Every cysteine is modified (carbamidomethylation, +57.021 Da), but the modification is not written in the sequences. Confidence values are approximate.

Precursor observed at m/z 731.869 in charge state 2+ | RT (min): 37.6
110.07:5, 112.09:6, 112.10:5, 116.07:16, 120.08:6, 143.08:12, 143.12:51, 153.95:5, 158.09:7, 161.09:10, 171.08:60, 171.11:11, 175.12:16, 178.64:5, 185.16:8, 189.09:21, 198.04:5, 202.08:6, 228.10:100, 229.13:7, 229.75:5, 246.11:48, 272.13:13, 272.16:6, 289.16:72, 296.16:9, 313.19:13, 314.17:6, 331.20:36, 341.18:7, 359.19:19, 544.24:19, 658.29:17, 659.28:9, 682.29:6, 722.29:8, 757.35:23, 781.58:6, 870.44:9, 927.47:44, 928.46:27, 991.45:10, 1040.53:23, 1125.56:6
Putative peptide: STGIIGIVNGM[+15.9949]DNR 0.99
Modified residues: oxidation on M11
Chemical formula: C59H103N19O22S
Theoretical neutral mass: 1461.7246 Da
Intensity explained: 76%
Observed mass: 1461.723 Da
Peak labels:
y1: 175.12
y2: 289.16
y6: 722.29
y9: 991.45
b2: 189.09
b3: 246.11
b4: 359.19
y1-NH3: 158.09
y2-NH3: 272.13
y5-CH4SO: 544.24
y6-CH4SO: 658.29
y7-CH4SO: 757.35
y8-CH4SO: 870.44
y9-CH4SO: 927.47
b2-H2O: 171.08
b3-H2O: 228.10
b4-H2O: 341.18
a2: 161.09
a4: 331.20
internal GI-CO: 143.12
internal GI: 171.11
internal TGI: 272.16
immonium R-NH3: 112.09

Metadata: Peptides were generated by digestion with trypsin. Fragmentation = HCD.